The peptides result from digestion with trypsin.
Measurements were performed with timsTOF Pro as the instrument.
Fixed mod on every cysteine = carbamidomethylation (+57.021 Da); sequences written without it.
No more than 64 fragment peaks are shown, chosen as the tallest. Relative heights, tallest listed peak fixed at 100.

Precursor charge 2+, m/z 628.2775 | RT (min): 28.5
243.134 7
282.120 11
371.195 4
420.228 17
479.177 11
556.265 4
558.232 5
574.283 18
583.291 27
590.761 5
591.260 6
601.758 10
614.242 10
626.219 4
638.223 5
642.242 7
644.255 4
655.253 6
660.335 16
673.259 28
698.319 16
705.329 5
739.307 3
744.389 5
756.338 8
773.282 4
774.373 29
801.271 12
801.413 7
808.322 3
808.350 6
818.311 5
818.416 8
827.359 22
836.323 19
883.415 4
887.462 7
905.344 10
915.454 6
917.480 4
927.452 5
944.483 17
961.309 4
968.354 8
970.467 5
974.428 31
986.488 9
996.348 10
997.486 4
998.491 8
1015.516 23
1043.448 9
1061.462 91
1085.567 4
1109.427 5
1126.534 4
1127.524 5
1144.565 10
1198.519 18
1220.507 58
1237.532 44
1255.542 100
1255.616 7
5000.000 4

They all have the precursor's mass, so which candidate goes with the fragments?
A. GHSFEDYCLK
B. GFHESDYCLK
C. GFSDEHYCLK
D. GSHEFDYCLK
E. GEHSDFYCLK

GHSFEDYCLK, listed as A.

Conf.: confident, 99%
Annotation:
m/z 1255.542: precursor
m/z 1061.462: y_8
m/z 974.428: y_7
m/z 673.259: b_6
m/z 583.291: y_4
m/z 827.359: y_6
m/z 836.323: b_7
m/z 1198.519: y_9
m/z 420.228: y_3
m/z 698.319: y_5
m/z 479.177: int SFED
m/z 282.120: b_3
m/z 996.348: b_8
m/z 1043.448: y_8-H2O
m/z 968.354: a_8
m/z 655.253: b_6-H2O
m/z 591.260: y_9-H2O^2 M+1
m/z 558.232: b_5
m/z 590.761: y_9-H2O^2
m/z 818.311: b_7-H2O
m/z 1109.427: b_9
m/z 808.322: a_7